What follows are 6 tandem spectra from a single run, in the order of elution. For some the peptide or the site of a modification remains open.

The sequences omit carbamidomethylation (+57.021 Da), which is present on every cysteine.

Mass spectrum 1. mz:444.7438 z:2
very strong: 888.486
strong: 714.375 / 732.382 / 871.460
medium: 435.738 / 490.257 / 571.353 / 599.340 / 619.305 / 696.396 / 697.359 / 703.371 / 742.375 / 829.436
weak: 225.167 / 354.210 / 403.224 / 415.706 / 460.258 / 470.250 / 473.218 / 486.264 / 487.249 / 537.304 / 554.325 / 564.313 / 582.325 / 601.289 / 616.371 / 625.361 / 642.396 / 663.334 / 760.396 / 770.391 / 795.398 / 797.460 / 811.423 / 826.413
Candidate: RLESDLR
Confidence: highly likely
Modifications: none
Formula: C36H65N13O13
Matched intensity: 64%
Peak assignments: 403.224 (y3), 490.257 (y4), 619.305 (y5), 732.382 (y6), 486.264 (b4), 601.289 (b5), 714.375 (b6), 435.738 (p-H2O^2+), 888.486 (p)

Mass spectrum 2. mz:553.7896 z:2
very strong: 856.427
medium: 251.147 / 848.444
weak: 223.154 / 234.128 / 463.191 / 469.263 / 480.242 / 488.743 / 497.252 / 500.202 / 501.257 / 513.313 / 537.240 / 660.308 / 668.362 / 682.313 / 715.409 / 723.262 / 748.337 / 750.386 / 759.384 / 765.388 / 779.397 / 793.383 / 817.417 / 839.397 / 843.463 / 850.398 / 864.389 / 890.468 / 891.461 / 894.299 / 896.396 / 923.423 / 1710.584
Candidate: unknown

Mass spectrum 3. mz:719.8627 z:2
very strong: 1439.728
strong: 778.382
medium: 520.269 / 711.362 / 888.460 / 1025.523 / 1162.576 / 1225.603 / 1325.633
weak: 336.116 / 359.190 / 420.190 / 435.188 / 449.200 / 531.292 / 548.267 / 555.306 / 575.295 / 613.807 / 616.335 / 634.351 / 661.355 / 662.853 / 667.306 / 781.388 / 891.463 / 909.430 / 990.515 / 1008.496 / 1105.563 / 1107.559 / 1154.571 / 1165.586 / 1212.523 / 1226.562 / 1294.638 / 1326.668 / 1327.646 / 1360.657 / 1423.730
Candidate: IYGDVIPGHQPDK
Confidence: highly likely
Modifications: none
Formula: C65H99N17O20
Matched intensity: 28%
Peak assignments: 359.190 (y3), 778.382 (y7), 891.463 (y8), 1105.563 (y10), 1162.576 (y11), 1325.633 (y12), 449.200 (b4), 548.267 (b5), 661.355 (b6), 520.269 (a5), 336.116 (int(YGD)), 435.188 (int(YGDV))

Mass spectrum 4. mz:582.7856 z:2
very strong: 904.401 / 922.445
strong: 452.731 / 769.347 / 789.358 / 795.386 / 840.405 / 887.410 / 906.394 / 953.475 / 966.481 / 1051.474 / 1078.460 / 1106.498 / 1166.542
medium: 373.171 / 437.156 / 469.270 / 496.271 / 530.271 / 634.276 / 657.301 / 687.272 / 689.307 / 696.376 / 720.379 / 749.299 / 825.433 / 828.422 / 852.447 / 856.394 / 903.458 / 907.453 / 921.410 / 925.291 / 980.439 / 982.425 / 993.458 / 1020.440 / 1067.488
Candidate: unknown

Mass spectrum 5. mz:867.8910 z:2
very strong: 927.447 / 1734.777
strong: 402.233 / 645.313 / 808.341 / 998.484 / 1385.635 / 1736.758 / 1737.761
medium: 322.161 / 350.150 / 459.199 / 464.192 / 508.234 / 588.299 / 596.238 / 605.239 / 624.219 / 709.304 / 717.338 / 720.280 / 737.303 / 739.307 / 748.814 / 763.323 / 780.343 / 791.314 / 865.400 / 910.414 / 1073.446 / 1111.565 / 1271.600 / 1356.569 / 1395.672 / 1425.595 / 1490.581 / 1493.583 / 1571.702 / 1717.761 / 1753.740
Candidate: unassigned

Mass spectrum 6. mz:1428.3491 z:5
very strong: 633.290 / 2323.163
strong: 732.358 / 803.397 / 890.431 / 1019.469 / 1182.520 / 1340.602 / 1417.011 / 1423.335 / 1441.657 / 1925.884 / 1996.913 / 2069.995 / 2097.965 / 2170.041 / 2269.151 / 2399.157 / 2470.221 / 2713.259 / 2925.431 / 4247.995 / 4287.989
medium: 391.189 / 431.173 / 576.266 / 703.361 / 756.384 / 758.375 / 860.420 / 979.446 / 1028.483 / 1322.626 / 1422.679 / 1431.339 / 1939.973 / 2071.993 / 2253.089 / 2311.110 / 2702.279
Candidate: no confident match

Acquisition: Proteins were digested with trypsin. Note that the instrument was timsTOF Pro.